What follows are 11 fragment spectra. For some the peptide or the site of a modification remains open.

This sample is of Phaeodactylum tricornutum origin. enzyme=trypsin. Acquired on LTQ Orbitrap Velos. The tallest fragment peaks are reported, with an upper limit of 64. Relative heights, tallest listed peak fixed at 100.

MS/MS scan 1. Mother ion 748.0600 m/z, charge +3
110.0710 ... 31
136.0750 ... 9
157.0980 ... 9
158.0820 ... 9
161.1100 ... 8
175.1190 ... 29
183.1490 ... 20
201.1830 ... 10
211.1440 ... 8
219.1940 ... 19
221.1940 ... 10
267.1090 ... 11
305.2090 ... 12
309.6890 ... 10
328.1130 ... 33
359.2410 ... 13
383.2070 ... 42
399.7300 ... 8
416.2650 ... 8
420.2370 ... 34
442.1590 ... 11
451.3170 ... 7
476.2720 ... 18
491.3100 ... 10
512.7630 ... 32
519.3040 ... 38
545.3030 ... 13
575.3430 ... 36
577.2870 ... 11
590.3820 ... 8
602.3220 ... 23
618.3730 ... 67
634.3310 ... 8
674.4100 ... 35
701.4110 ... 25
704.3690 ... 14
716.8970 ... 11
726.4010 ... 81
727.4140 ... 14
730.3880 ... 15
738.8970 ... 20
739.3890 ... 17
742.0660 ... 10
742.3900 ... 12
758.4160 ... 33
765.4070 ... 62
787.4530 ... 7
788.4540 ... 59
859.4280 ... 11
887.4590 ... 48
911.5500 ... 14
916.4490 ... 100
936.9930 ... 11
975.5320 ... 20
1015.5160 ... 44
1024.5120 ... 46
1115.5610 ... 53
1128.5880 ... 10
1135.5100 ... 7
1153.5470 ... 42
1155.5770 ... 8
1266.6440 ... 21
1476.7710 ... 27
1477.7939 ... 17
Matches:
- [iTRAQ8plex]-DVVM[Oxidation]PLIEHENVELQR via the M+1 peak (prob. 99%)
Peak annotations: 175.1190 y1; 416.2650 y3; 545.3030 y4; 758.4160 y6; 887.4590 y7; 1024.5120 y8; 512.7630 y8++; 1153.5470 y9; 577.2870 y9++; 1266.6440 y10; 1476.7710 y12; 738.8970 y12++; 420.2370 b1; 519.3040 b2; 618.3730 b3; 765.4070 b4; 975.5320 b6; 742.3900 b10++; 730.3880 y12-NH3++; 701.4110 b4-CH4SO; 911.5500 b6-CH4SO; 491.3100 a2; 590.3820 a3; 726.4010 p-CH4SO+++; 742.0660 p-NH3+++; 183.1490 int. PL-CO; 211.1440 int. PL; 267.1090 int. EH; 110.0710 Imm-H

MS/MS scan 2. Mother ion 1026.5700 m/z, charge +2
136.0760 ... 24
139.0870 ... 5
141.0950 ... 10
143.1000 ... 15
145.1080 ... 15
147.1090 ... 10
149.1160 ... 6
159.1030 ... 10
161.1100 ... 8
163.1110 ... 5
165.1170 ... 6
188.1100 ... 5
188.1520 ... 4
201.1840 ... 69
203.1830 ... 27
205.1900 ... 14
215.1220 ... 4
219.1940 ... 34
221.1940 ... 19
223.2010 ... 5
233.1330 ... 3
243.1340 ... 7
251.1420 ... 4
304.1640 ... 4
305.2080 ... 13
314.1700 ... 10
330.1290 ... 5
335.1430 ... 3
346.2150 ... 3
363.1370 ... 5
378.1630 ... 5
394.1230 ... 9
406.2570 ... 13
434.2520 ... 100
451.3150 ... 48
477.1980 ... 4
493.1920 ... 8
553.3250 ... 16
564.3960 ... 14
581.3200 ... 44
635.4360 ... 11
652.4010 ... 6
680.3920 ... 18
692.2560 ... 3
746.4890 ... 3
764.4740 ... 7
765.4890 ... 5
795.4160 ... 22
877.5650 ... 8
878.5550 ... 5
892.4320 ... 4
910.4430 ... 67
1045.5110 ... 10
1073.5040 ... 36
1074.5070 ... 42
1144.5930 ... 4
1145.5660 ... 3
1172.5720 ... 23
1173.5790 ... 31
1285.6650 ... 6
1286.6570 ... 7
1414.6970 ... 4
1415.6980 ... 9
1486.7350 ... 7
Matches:
- [iTRAQ8plex]-EFVDDYVLEAIK[iTRAQ8plex] via the M+3 peak (prob. 99%)
Peak annotations: 451.3150 y1; 564.3960 y2; 635.4360 y3; 764.4740 y4; 877.5650 y5; 434.2520 b1; 581.3200 b2; 680.3920 b3; 795.4160 b4; 910.4430 b5; 1073.5040 b6; 1172.5720 b7; 1285.6650 b8; 1414.6970 b9; 892.4320 b5-H2O; 406.2570 a1; 553.3250 a2; 652.4010 a3; 1045.5110 a6; 243.1340 int. LE; 314.1700 int. LEA; 330.1290 int. VDD; 378.1630 int. DYV; 394.1230 int. DDY; 477.1980 int. FVDD; 493.1920 int. VDDY; 136.0760 Imm-Y; 1074.5070 b6 iso1; 1173.5790 b7 iso1; 1415.6980 b9 iso1

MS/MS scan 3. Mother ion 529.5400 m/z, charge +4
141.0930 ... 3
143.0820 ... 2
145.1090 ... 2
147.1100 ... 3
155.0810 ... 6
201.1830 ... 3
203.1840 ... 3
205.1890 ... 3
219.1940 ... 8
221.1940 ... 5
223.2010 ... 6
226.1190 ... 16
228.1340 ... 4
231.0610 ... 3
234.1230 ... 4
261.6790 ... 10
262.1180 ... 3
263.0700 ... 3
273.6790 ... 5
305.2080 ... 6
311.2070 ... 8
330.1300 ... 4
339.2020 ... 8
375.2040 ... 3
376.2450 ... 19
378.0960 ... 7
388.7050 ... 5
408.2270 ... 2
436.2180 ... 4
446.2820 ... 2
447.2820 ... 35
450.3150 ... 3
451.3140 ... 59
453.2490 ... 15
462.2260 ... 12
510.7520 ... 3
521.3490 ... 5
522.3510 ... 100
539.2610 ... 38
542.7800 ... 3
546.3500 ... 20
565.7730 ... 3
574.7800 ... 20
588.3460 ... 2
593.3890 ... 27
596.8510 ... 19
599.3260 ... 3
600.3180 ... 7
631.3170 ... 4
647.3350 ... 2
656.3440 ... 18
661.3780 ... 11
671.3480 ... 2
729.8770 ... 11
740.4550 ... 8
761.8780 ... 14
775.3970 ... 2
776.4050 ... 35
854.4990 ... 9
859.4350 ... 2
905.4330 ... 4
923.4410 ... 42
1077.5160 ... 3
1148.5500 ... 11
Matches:
- [iTRAQ8plex]-AAVDDM[Oxidation]PGAINFAAK[iTRAQ8plex] (prob. 99%)
Peak annotations: 451.3140 y1; 522.3510 y2; 261.6790 y2++; 593.3890 y3; 740.4550 y4; 854.4990 y5; 596.8510 y9++; 376.2450 b1; 447.2820 b2; 546.3500 b3; 661.3780 b4; 776.4050 b5; 923.4410 b6; 1077.5160 b8; 1148.5500 b9; 859.4350 b6-CH4SO; 905.4330 b6-H2O; 143.0820 int. AA; 155.0810 int. PG; 226.1190 int. PGA; 228.1340 int. IN; 231.0610 int. DD; 234.1230 int. NF-CO; 262.1180 int. NF; 263.0700 int. DM[Oxidation]; 330.1300 int. VDD; 339.2020 int. PGAI; 378.0960 int. DDM[Oxidation]; 305.2080 intact tag

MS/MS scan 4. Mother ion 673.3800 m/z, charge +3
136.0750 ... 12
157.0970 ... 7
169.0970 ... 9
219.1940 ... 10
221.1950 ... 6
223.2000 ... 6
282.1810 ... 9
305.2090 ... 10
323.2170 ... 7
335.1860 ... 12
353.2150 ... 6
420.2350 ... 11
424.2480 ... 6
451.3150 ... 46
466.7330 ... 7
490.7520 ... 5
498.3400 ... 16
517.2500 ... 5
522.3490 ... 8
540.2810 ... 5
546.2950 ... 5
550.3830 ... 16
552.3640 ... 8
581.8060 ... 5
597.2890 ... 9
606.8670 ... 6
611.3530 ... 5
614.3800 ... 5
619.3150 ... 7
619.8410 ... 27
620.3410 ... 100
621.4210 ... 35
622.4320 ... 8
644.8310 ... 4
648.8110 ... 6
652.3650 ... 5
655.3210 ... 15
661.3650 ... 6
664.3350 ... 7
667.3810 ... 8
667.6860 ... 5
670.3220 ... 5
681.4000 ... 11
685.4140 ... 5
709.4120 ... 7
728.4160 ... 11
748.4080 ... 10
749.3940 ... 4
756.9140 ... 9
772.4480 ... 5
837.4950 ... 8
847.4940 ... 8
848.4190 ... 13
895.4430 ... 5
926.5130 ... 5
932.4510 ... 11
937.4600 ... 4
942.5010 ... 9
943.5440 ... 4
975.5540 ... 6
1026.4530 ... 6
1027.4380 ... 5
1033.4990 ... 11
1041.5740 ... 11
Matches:
- [iTRAQ8plex]-GGSLEVQVDVNYK[iTRAQ8plex] via the M+2 peak (prob. 98%)
Peak annotations: 451.3150 y1; 614.3800 y2; 728.4160 y3; 942.5010 y5; 1041.5740 y6; 748.4080 b5; 847.4940 b6; 975.5540 b7; 136.0750 Imm-Y; 305.2090 intact tag

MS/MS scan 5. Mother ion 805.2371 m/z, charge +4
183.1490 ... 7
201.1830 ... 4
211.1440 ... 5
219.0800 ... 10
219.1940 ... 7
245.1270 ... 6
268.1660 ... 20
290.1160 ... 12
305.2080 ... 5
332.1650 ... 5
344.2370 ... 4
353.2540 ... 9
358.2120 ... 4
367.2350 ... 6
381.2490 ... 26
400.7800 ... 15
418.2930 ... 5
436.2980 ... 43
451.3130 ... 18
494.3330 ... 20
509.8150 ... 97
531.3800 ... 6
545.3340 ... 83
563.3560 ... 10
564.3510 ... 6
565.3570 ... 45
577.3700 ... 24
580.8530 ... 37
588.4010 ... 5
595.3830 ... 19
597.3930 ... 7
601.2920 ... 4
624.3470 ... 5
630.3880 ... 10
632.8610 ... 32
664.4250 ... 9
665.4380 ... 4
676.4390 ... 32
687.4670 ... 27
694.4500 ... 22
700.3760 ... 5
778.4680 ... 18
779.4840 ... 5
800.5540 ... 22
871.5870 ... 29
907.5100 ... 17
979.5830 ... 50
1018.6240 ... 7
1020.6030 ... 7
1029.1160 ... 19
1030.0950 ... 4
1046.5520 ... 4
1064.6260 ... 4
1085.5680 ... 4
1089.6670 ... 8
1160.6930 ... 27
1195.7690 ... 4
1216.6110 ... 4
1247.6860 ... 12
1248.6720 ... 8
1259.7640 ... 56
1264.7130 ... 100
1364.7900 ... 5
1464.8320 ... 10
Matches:
- [iTRAQ8plex]-LLGVLAM[Oxidation]AAVPLGLITVPFIENVNK[iTRAQ8plex] via the M+1 peak (prob. 99%)
Peak annotations: 451.3130 y1; 565.3570 y2; 664.4250 y3; 778.4680 y4; 907.5100 y5; 1020.6030 y6; 1264.7130 y8; 632.8610 y8++; 1464.8320 y10; 979.5830 y15++; 1029.1160 y16++; 1064.6260 y17++; 418.2930 b1; 531.3800 b2; 588.4010 b3; 687.4670 b4; 800.5540 b5; 871.5870 b6; 1018.6240 b7; 1089.6670 b8; 1160.6930 b9; 1259.7640 b10; 1247.6860 y8-NH3; 624.3470 y8-NH3++; 1195.7690 b10-CH4SO; 183.1490 int. PL-CO; 211.1440 int. PL; 219.0800 int. AM[Oxidation]; 245.1270 int. PF; 268.1660 int. AVP; 290.1160 int. AM[Oxidation]A; 332.1650 int. LAM[Oxidation]; 358.2120 int. PFI; 367.2350 int. VPLG; 381.2490 int. AVPL; 494.3330 int. PLGLI; 601.2920 int. PFIEN

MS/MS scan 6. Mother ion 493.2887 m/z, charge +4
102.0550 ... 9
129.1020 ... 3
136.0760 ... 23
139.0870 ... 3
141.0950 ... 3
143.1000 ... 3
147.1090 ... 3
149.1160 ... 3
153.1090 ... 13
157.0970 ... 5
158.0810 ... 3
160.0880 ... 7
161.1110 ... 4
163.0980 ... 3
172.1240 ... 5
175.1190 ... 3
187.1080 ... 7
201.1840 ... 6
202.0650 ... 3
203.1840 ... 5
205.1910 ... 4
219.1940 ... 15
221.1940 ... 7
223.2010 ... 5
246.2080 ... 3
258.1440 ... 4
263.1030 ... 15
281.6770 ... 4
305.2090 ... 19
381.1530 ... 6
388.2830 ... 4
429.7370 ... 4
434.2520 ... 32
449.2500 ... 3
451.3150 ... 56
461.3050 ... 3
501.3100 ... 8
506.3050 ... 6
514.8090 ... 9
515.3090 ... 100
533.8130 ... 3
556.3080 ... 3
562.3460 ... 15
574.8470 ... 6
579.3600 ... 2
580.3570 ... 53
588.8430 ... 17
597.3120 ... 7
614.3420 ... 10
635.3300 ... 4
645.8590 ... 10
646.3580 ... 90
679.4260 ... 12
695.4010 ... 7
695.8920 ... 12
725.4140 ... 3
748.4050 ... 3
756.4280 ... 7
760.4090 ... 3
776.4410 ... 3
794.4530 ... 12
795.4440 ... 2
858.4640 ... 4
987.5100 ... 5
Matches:
- [iTRAQ8plex]-Q[Deamidated]YK[iTRAQ8plex]FDVEK[iTRAQ8plex] (prob. 99%)
Peak annotations: 451.3150 y1; 580.3570 y2; 679.4260 y3; 794.4530 y4; 434.2520 b1; 597.3120 b2; 515.3090 b3++; 588.8430 b4++; 646.3580 b5++; 695.8920 b6++; 760.4090 b7++; 562.3460 y2-H2O; 281.6770 y2-H2O++; 776.4410 y4-H2O; 506.3050 b3-H2O++; 263.1030 int. FD; 695.4010 int. K[iTRAQ8plex]FD; 858.4640 int. YK[iTRAQ8plex]FD; 102.0550 Imm-E; 136.0760 Imm-Y; 305.2090 intact tag

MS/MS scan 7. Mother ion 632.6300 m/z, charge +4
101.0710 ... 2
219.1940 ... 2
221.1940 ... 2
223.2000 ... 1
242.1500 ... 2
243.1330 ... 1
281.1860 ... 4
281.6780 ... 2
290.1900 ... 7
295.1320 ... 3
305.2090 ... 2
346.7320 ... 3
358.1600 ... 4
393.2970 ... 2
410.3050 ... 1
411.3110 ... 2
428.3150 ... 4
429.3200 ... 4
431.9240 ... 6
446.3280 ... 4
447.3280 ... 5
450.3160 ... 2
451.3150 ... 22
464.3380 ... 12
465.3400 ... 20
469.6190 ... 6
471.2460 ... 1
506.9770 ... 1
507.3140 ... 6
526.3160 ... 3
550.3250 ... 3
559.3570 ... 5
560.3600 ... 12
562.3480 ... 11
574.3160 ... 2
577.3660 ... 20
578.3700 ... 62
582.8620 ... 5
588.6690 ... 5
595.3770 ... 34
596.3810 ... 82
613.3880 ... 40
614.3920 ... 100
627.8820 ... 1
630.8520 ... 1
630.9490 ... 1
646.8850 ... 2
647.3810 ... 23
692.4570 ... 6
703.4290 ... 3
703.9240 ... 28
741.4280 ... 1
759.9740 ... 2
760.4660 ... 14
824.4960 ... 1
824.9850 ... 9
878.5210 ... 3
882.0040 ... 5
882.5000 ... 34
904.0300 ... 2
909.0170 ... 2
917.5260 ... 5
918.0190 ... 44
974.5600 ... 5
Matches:
- [iTRAQ8plex]-AK[iTRAQ8plex]NELELLEDALQK[iTRAQ8plex] via the M+1 peak (prob. 99%)
Peak annotations: 451.3150 y1; 290.1900 y2++; 692.4570 y3; 346.7320 y3++; 878.5210 y5; 526.3160 b4++; 582.8620 b5++; 647.3810 b6++; 703.9240 b7++; 760.4660 b8++; 824.9850 b9++; 882.5000 b10++; 918.0190 b11++; 974.5600 b12++; 562.3480 y2-NH3; 281.6780 y2-NH3++; 909.0170 b11-H2O++; 358.1600 int. LED; 471.2460 int. LLED; 101.0710 Imm-Q; 305.2090 intact tag

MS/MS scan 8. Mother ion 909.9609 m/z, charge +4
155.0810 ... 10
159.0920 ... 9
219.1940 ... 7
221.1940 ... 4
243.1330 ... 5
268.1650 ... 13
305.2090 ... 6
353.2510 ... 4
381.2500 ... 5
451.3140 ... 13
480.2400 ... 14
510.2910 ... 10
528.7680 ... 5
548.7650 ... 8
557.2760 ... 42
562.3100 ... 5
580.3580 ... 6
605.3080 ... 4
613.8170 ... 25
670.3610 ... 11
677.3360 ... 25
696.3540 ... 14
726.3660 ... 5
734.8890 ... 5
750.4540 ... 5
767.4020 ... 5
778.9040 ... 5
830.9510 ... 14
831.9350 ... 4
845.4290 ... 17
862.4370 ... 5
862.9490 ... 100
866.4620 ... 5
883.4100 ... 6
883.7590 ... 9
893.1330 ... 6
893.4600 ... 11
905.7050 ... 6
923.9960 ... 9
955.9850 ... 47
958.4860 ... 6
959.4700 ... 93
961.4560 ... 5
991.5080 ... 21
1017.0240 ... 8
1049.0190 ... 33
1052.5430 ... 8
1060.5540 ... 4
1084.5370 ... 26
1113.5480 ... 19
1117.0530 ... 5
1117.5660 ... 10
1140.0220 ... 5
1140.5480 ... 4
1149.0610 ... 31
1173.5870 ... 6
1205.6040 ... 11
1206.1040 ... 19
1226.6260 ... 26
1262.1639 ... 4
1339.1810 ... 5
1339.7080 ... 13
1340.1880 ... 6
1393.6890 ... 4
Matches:
- [iTRAQ8plex]-QEDPANPGLIEADAWPARPQDM[Oxidation]YGLEK[iTRAQ8plex] via the M+1 peak (prob. 98%)
Peak annotations: 451.3140 y1; 580.3580 y2; 750.4540 y4; 1060.5540 y6; 778.9040 y10++; 862.9490 y12++; 955.9850 y13++; 991.5080 y14++; 1049.0190 y15++; 1084.5370 y16++; 1149.0610 y17++; 1205.6040 y18++; 1339.1810 y21++; 893.1330 y21+++; 562.3100 b2; 677.3360 b3; 845.4290 b5; 959.4700 b6; 1113.5480 b8; 1226.6260 b9; 1339.7080 b10; 830.9510 y12-CH4SO++; 1017.0240 y15-CH4SO++; 1052.5430 y16-CH4SO++; 1117.0530 y17-CH4SO++; 1140.5480 y17-NH3++; 155.0810 int. PG; 243.1330 int. IE; 268.1650 int. PGL; 381.2500 int. PGLI; 510.2910 int. PGLIE; 159.0920 Imm-W; 305.2090 intact tag; 893.4600 y21+++ iso1; 1206.1040 y18++ iso1

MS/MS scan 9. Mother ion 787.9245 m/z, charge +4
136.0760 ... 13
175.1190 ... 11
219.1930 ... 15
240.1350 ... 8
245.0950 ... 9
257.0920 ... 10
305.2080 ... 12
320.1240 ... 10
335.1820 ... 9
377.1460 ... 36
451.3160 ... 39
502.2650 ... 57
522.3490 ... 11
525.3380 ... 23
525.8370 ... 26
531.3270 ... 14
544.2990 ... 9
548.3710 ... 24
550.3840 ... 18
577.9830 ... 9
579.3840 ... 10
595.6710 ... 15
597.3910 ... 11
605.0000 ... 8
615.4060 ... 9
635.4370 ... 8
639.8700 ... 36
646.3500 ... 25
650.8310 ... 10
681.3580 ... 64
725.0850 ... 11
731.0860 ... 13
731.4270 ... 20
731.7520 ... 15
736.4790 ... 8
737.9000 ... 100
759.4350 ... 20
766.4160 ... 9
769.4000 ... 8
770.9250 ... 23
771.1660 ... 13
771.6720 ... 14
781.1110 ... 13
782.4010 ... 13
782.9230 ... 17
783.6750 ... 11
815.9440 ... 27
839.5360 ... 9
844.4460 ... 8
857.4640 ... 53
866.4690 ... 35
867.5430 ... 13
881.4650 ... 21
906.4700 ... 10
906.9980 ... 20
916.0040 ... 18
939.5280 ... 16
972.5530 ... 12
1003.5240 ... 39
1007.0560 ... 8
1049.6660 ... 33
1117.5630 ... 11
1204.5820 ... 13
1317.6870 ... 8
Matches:
- [iTRAQ8plex]-RLGNPDEFGALVGTVLSNPM[Oxidation]LN[Deamidated]GSVIR via the M+1 peak (prob. 75%)
Peak annotations: 175.1190 y1; 531.3270 y5; 646.3500 y6; 759.4350 y7; 906.4700 y8; 1003.5240 y9; 502.2650 y9++; 1117.5630 y10; 1317.6870 y12; 681.3580 b10++; 737.9000 b11++; 815.9440 b13++; 866.4690 b14++; 916.0040 b15++; 972.5530 b16++; 650.8310 y12-NH3++; 939.5280 b6-H2O; 857.4640 b14-H2O++; 906.9980 b15-H2O++; 1007.0560 b17-H2O++; 771.6720 p-CH4SO++++; 245.0950 int. PM[Oxidation]

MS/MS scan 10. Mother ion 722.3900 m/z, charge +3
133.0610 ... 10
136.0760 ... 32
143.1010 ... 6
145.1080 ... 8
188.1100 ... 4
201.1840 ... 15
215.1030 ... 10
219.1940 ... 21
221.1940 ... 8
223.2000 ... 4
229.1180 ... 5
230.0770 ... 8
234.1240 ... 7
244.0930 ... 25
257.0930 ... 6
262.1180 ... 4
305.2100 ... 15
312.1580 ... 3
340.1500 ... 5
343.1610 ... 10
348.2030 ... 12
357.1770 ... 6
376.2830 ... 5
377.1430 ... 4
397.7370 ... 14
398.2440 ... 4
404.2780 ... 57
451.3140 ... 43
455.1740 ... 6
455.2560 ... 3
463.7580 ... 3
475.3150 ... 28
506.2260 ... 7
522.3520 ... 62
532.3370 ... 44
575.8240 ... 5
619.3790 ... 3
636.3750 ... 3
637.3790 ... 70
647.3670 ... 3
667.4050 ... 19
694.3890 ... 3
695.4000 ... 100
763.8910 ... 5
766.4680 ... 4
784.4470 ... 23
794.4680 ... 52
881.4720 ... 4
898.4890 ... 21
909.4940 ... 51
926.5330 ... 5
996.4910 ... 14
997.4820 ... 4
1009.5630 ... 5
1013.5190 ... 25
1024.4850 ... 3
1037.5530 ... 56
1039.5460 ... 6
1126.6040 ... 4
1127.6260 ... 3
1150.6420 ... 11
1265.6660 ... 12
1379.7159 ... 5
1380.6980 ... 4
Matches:
- [iTRAQ8plex]-VAGYVDQLDNFDAK[iTRAQ8plex] via the M+2 peak (prob. 99%)
Peak annotations: 451.3140 y1; 522.3520 y2; 637.3790 y3; 784.4470 y4; 898.4890 y5; 1013.5190 y6; 1126.6040 y7; 404.2780 b1; 475.3150 b2; 532.3370 b3; 695.4000 b4; 794.4680 b5; 909.4940 b6; 1037.5530 b7; 1150.6420 b8; 1265.6660 b9; 1379.7159 b10; 881.4720 y5-NH3; 996.4910 y6-NH3; 376.2830 a1; 667.4050 a4; 766.4680 a5; 1009.5630 a7; 215.1030 int. VD; 229.1180 int. LD; 230.0770 int. DN; 234.1240 int. NF-CO; 244.0930 int. DQ; 262.1180 int. NF; 343.1610 int. VDQ; 357.1770 int. DQL; 377.1430 int. DNF; 506.2260 int. YVDQ; 136.0760 Imm-Y; 305.2100 intact tag

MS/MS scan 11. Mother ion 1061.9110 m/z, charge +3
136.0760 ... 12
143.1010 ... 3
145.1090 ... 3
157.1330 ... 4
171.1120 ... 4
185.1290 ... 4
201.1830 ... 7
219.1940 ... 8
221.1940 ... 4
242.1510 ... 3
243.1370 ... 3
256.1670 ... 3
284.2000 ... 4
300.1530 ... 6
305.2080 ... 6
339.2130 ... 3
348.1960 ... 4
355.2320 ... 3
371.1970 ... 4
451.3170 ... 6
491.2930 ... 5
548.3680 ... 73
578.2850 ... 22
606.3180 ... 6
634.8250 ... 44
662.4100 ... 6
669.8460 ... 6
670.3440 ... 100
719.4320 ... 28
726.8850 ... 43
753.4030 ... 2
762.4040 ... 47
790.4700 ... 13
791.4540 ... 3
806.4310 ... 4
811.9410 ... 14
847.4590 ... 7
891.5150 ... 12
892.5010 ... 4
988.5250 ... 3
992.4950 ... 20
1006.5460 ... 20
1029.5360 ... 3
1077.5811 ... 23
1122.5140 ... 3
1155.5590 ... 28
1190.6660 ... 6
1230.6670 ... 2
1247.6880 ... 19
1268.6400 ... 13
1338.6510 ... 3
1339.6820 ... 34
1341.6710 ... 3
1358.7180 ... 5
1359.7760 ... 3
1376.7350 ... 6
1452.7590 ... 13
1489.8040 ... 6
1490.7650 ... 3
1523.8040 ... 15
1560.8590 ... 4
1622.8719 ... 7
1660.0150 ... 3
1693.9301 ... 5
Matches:
- [iTRAQ8plex]-WDSLGEYLALAVALEGLADTAGNPK[iTRAQ8plex] via the M+1 peak (prob. 99%)
Peak annotations: 451.3170 y1; 548.3680 y2; 662.4100 y3; 719.4320 y4; 790.4700 y5; 891.5150 y6; 1006.5460 y7; 1077.5811 y8; 1190.6660 y9; 1247.6880 y10; 1376.7350 y11; 1489.8040 y12; 1560.8590 y13; 491.2930 b1; 606.3180 b2; 806.4310 b4; 992.4950 b6; 1155.5590 b7; 1268.6400 b8; 1339.6820 b9; 1452.7590 b10; 1523.8040 b11; 1622.8719 b12; 988.5250 y7-H2O; 1230.6670 y10-NH3; 1358.7180 y11-H2O; 157.1330 int. LA-CO; 171.1120 int. LG; 185.1290 int. LA; 242.1510 int. AVA; 256.1670 int. ALA; 300.1530 int. LGE; 355.2320 int. ALAV; 136.0760 Imm-Y